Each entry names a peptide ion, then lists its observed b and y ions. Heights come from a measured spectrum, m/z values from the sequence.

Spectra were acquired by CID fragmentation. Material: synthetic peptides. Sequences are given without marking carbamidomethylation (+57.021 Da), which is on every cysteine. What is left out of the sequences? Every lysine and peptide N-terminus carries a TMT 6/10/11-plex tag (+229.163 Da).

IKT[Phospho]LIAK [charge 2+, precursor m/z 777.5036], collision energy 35
(343.25 9) <b1>
(376.28 42) <y1>
(447.31 39) <y2>
(497.81 4) <b4 2+>
(554.35 2) <b5 2+>
(560.40 39) <y3>
(606.38 37) <y6 2+>
(673.48 100) <y4>
(700.51 50) <b2>
(854.49 4) <y5>
(994.61 4) <b4>
(1107.69 42) <b5>
(1178.73 18) <b6>
(1211.75 7) <y6>

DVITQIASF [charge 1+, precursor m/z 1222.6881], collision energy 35
(345.20 9) <b1>
(444.27 31) <b2>
(557.35 49) <b3>
(658.40 29) <b4>
(786.46 97) <b5>
(899.54 100) <b6>
(970.58 83) <b7>
(1057.61 40) <b8>

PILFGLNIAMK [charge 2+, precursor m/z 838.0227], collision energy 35
(376.28 45) <y1>
(440.31 50) <b2>
(507.32 31) <y2>
(553.39 76) <b3>
(561.83 7) <y8 2+>
(578.35 45) <y3>
(618.37 12) <y9 2+>
(674.91 21) <y10 2+>
(691.44 33) <y4>
(700.46 74) <b4>
(757.48 50) <b5>
(805.48 100) <y5>
(870.57 29) <b6>
(918.56 21) <y6>
(975.59 93) <y7>
(984.61 40) <b7>
(1097.69 26) <b8>
(1122.65 90) <y8>
(1168.73 38) <b9>
(1235.74 43) <y9>
(1299.77 26) <b10>
(1348.82 7) <y10>

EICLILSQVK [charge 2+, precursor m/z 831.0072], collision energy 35
(359.21 33) <b1>
(376.28 53) <y1>
(472.30 24) <b2>
(475.34 26) <y2>
(595.36 2) <y8 2+>
(603.40 31) <y3>
(632.33 49) <b3>
(690.43 83) <y4>
(745.41 83) <b4>
(803.52 100) <y5>
(858.50 86) <b5>
(916.60 42) <y6>
(971.58 65) <b6>
(1029.69 18) <y7>
(1058.61 22) <b7>
(1186.67 17) <b8>
(1189.72 41) <y8>
(1285.74 29) <b9>
(1302.80 32) <y9>